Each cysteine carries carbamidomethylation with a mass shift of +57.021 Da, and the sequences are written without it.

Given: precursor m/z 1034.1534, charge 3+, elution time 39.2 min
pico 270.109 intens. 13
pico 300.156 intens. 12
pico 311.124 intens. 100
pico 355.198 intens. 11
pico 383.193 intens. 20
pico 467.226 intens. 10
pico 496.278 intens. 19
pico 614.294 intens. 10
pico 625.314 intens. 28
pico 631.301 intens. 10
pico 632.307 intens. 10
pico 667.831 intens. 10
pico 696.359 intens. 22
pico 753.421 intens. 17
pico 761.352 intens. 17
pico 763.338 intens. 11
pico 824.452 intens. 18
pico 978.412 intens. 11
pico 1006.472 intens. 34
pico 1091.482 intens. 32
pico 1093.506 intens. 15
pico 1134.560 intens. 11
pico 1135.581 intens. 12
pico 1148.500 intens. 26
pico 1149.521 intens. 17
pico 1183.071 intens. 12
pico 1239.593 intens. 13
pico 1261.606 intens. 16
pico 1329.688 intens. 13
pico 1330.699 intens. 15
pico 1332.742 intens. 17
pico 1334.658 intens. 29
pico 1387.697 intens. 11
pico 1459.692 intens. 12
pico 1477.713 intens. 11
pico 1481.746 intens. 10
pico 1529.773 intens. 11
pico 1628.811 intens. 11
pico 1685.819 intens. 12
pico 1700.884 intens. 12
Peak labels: 270.109 is int(PGD); 300.156 is b3; 311.124 is y2; 383.193 is int(PGDI); 467.226 is b5-18; 496.278 is int(PGDII); 614.294 is b6-18; 632.307 is b6; 761.352 is b7; 978.412 is b9; 1006.472 is y9; 1091.482 is b10; 1134.560 is y10; 1148.500 is b11; 1261.606 is b12; 1459.692 is y13-17; 1477.713 is y27-17^2
Proposed peptides:
- EVAQGFECGIGIESFNDLKPGDIIEAYE, probability 90%
Mods: only the fixed ones
Elemental formula: C137H206N32O48S
Intensity explained: 52%
Organism: Myxococcus xanthus

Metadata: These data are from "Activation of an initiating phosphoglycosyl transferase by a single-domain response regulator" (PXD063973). Derived from Myxococcus xanthus DK 1622. The sample: strain: DK1622 background; material: cells. Digested with trypsin. Acquisition: HCD on Orbitrap Exploris 480.